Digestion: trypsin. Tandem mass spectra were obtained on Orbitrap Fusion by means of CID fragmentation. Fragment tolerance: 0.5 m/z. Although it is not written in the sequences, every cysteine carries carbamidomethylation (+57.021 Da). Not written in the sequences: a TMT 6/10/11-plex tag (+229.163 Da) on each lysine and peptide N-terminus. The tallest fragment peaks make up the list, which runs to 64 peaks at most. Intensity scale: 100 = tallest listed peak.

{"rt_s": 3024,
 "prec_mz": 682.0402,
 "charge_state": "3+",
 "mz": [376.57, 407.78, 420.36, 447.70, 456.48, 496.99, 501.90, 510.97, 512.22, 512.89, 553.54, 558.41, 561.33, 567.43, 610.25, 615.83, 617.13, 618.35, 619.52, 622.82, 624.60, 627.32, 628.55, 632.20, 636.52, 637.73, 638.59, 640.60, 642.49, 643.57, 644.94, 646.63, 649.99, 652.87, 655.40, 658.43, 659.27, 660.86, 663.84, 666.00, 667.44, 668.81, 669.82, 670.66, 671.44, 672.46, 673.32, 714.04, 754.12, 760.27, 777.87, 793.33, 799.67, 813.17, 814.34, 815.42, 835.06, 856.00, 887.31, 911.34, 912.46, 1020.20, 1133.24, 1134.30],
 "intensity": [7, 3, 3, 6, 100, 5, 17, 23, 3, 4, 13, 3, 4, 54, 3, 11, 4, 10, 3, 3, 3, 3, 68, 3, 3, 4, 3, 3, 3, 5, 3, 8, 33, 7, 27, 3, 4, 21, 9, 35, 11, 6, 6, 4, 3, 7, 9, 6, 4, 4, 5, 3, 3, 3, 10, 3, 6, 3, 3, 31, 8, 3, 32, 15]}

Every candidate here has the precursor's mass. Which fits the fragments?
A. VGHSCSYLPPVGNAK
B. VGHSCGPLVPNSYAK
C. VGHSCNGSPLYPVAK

Candidate A. In terms of matched b and y ions, the counts are 20 for A, 8 for B and 8 for C.

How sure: confident, 99%
Assignments:
ion	m/z
y7^2	456.48
b8^2	567.43
b8	1133.24
y7	911.34
b10-18^2	655.40
b7^2	510.97
b7-18^2	501.90
b8 M+1	1134.30
y13^3	553.54
b9^2	615.83
y4	618.35
y6	814.34
y7 M+1	912.46
y10^2	637.73
y8^2	512.89
y3	561.33
y4 M+1	619.52
b7	1020.20
y6 M+1	815.42
b4	610.25